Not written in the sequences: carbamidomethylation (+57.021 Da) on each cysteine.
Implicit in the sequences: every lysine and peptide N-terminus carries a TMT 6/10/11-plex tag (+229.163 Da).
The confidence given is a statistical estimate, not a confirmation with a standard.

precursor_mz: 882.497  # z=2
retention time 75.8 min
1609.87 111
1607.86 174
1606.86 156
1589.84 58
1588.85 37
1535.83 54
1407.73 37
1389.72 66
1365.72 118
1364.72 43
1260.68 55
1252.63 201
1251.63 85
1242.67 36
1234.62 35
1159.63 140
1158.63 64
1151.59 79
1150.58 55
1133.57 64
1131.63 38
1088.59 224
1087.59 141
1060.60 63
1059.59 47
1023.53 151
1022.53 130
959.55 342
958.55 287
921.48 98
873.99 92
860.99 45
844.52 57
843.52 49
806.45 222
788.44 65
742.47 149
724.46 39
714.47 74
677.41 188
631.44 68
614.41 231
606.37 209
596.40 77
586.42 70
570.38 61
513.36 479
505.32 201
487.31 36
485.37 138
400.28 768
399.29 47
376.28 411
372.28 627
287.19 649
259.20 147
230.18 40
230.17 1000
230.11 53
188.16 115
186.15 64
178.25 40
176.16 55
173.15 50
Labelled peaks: tag ion = 230.17, b2 = 400.28, b1 = 287.19, a2 = 372.28, b3 = 513.36, y1 = 376.28, b7 isotope = 959.55, b7 = 958.55, b4 = 614.41, y5 = 806.45, y3 = 606.37, y2 = 505.32, y4 = 677.41, y7 isotope = 1023.53, b5 = 742.47, a1 = 259.20, b8 = 1087.59, a3 = 485.37, y7 = 1022.53, y6 = 921.48, y9 = 1251.63, b4-H2O = 596.40, a5 = 714.47, a4 = 586.42, y5-H2O = 788.44, b9 = 1158.63, y8-NH3 = 1133.57, a8 isotope = 1060.60, y8 = 1150.58, int. TQ = 230.11, b6 = 843.52, a8 = 1059.59, y10 = 1364.72, b5-H2O = 724.46, y2-H2O = 487.31
Interpretation: GILTQTDEATEK
How sure: 0.99
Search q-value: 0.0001 | Protein: Aminotransferase class I and II (Dhaf_2948, B8FYP8) | Species: Desulfitobacterium hafniense

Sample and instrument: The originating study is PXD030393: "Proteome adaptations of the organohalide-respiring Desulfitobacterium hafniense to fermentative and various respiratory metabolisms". The biological source of the sample is Desulfitobacterium hafniense DCB-2. Sample conditions: strain: DCB-2; material: cells; extract: OFF-Gel peptide fraction; fraction: 01. Protein digestion was performed with trypsin. The peptide ions were fragmented by HCD; the mass spectrometer was Orbitrap Fusion Lumos.